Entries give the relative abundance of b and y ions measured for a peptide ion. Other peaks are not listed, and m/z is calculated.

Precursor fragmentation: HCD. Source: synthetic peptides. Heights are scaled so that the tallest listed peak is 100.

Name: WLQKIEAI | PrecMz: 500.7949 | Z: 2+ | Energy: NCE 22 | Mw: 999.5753
132.102 [35] y1;
203.139 [29] y2;
300.171 [42] b2;
332.182 [4] y3;
351.213 [1] y6^2;
399.729 [3] b6^2;
407.755 [2] y7^2;
428.229 [7] b3;
435.248 [22] b7^2;
445.266 [2] y4;
556.324 [3] b4;
573.361 [17] y5;
669.408 [8] b5;
701.419 [100] y6;
798.451 [27] b6;
814.503 [32] y7;
869.488 [44] b7
END

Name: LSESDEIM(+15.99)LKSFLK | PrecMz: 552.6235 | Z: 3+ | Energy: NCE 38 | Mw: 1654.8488
147.113 [100] y1;
201.123 [58] b2;
260.197 [42] y2;
330.166 [5] b3;
368.242 [2] y6^2;
407.265 [20] y3;
417.198 [5] b4;
441.760 [13] y7^2;
494.297 [76] y4;
498.302 [21] y8^2;
562.823 [12] y9^2;
620.336 [13] y10^2;
622.392 [51] y5;
661.268 [5] b6;
663.852 [29] y11^2;
728.374 [7] y12^2;
735.476 [55] y6;
771.890 [10] y13^2;
882.512 [49] y7;
995.596 [22] y8;
1124.638 [6] y9;
1239.665 [5] y10;
1326.697 [9] y11
END

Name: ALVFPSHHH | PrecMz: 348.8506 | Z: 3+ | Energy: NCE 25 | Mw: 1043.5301
156.077 [20] y1;
185.128 [24] b2;
259.117 [2] y4^2;
284.197 [2] b3;
293.136 [12] y2;
307.643 [100] y5^2;
381.178 [41] y6^2;
430.195 [8] y3;
430.712 [8] y7^2;
487.254 [2] y8^2;
517.227 [17] y4;
614.279 [98] y5;
761.348 [11] y6
END